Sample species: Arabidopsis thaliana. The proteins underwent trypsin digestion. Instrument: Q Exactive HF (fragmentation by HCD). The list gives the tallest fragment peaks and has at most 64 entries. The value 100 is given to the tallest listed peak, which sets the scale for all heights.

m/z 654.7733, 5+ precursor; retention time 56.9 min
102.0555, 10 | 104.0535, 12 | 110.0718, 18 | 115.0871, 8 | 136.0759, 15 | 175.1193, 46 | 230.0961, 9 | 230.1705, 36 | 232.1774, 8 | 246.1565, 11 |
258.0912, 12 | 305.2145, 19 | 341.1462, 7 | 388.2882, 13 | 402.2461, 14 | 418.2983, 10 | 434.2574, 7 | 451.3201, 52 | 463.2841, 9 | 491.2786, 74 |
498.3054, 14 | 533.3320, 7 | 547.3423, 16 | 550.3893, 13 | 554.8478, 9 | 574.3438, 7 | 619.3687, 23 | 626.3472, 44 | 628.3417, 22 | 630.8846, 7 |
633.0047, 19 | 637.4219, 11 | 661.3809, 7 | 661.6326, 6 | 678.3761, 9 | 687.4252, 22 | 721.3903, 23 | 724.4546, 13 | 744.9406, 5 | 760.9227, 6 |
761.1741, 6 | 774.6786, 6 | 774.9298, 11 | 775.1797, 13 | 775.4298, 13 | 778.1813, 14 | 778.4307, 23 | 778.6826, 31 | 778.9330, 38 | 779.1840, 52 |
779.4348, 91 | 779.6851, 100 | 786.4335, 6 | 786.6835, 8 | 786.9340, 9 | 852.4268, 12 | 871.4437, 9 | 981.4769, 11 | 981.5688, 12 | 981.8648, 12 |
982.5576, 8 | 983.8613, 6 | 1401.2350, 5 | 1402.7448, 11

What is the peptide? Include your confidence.
(+304.21)-EK(+304.21)EIEMQREDLLSK(+304.21)PENIR (0.99)

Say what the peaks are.
175.12 -> y1; 721.39 -> y15^3; 619.37 -> b5^2; 628.34 -> y5; 687.43 -> y9^2; 305.21 -> cleaved tag; 633.00 -> b10^3; 402.25 -> y3; 498.31 -> b3^2; 104.05 -> Imm-M; 102.06 -> Imm-E; 554.85 -> b4^2; 678.38 -> y14^3; 574.34 -> y7^2; 341.15 -> PEN internal; 630.88 -> y8^2; 434.26 -> b1; 744.94 -> y10^2

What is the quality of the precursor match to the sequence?
Theoretical m/z = 654.7727, thus error = +0.9 ppm.